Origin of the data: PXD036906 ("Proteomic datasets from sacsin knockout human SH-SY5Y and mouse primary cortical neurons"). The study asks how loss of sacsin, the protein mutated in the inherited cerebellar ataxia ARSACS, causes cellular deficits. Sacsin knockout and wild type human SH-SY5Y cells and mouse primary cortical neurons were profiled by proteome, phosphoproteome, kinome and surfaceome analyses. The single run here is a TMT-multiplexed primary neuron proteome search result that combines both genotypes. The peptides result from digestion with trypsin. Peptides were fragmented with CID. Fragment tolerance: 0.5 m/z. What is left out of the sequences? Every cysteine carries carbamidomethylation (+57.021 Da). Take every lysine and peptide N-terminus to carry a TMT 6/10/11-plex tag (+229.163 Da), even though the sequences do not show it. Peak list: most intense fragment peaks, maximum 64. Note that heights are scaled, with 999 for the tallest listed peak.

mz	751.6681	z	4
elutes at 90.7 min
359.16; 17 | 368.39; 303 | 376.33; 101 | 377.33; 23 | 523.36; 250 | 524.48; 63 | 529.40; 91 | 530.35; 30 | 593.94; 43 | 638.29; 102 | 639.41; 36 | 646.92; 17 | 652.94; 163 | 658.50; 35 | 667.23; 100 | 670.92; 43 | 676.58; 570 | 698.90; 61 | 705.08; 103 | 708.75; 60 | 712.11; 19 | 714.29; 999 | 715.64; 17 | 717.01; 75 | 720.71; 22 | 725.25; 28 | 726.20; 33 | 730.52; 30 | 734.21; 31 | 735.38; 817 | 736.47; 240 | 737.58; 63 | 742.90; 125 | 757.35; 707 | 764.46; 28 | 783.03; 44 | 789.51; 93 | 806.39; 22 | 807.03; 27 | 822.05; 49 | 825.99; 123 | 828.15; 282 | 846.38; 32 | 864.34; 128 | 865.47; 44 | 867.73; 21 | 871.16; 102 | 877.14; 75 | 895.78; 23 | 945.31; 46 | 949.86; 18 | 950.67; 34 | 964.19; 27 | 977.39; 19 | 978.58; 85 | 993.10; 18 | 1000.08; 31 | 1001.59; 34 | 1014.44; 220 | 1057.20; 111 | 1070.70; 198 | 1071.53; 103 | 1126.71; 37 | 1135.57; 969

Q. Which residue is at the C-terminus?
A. It is lysine (K).

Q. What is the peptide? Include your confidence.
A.
1) IADENGKPRPAFSNALEPDFK (very high, 99%)

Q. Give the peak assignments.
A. 368.39 (y4^2); 376.33 (y1); 377.33 (y1 M+1); 523.36 (y2); 524.48 (y2 M+1); 529.40 (b3); 530.35 (b3 M+1); 593.94 (b7^2); 638.29 (y3); 639.41 (y3 M+1); 652.94 (b14^3); 658.50 (b4); 676.58 (b15^3); 698.90 (y10^2); 714.29 (b16^3); 735.38 (y4); 736.47 (y4 M+1); 757.35 (b17^3); 789.51 (b18^3); 825.99 (y18^3); 828.15 (b19^3); 846.38 (y5-H2O); 864.34 (y5 or y19^3); 978.58 (b14^2); 1014.44 (b15^2); 1070.70 (b16^2); 1135.57 (b17^2)

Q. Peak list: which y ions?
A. y1, y2, y3, y4, y10 and y18.

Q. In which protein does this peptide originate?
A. Dystroglycan 1 (Dag1, Q62165), residues 679 to 699.

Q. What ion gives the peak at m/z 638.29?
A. m/z 638.29 corresponds to y3, i.e. the last 3 residues (DFK), charge 1+.